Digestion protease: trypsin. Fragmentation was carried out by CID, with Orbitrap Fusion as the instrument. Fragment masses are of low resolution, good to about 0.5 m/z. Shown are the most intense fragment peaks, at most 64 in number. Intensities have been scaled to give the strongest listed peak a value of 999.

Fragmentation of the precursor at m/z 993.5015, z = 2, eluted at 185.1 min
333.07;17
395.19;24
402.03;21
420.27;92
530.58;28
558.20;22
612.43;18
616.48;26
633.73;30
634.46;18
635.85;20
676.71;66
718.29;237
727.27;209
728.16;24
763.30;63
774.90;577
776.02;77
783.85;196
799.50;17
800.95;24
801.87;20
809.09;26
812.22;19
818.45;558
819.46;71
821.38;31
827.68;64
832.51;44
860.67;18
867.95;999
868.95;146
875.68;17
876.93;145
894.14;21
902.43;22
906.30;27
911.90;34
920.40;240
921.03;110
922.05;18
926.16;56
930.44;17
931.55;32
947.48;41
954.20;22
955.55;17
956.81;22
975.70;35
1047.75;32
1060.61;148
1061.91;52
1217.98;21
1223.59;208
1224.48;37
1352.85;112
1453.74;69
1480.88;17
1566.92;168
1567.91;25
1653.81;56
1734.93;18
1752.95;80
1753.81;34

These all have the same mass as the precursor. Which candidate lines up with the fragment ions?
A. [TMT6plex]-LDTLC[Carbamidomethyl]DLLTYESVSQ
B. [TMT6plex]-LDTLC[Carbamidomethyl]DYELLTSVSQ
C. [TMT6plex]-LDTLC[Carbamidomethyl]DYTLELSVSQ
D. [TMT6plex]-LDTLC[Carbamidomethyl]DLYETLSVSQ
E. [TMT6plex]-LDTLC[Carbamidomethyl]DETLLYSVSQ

[TMT6plex]-LDTLC[Carbamidomethyl]DLYETLSVSQ, option D. Ion matches (b and y): 9 for A, 10 for B, 9 for C, 14 for D and 8 for E.

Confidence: very high
Matched peaks:
mz,ion
420.27,y_4
616.48,y_6-H2O
634.46,y_6
763.30,y_7
832.51,b_5
947.48,b_6
1060.61,b_7
1223.59,b_8
1224.48,b_8 iso1
1352.85,b_9
1453.74,b_10
1566.92,b_11
1567.91,b_11 iso1
1653.81,b_12
1734.93,b_13-H2O
1752.95,b_13
1753.81,b_13 iso1